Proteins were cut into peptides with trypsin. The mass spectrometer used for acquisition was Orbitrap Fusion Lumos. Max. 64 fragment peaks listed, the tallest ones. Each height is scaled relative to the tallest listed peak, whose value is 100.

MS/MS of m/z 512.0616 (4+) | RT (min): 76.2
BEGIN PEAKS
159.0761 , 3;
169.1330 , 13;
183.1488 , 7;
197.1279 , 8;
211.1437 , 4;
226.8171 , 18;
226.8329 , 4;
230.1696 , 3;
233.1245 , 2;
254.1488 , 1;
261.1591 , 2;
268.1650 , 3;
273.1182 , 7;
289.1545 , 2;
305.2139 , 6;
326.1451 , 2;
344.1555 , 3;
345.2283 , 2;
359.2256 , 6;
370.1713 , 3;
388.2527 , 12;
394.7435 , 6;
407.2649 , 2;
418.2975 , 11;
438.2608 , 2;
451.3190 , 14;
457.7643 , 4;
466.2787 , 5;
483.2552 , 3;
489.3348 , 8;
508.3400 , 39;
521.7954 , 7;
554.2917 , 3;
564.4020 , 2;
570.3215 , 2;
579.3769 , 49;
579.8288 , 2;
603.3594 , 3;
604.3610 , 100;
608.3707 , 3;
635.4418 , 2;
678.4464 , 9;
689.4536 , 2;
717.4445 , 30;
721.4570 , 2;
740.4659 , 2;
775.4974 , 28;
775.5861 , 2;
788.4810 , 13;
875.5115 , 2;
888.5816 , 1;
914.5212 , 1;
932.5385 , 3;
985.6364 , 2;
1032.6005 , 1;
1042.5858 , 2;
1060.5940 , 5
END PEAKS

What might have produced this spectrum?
{"[TMTpro]-LADIASGQPLPVAGK[TMTpro]": "99%"}

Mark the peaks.
internal AS at 159.0761 | internal PV-CO at 169.1330 | internal PL-CO at 183.1488 | internal PV at 197.1279 | internal PL at 211.1437 | internal PVA at 268.1650 | internal SGQ at 273.1182 | cleaved tag at 305.2139 | internal ASGQ at 344.1555 | internal SGQP at 370.1713 | y5++ at 388.2527 | internal PLPV at 407.2649 | b1 at 418.2975 | y1 at 451.3190 | b2 at 489.3348 | y2 at 508.3400 | y3 at 579.3769 | b3 at 604.3610 | y4 at 678.4464 | a4 at 689.4536 | b4 at 717.4445 | y5 at 775.4974 | b5 at 788.4810 | b6 at 875.5115 | y6 at 888.5816 | b7-H2O at 914.5212 | b7 at 932.5385 | y7 at 985.6364 | a8 at 1032.6005 | b8-H2O at 1042.5858 | b8 at 1060.5940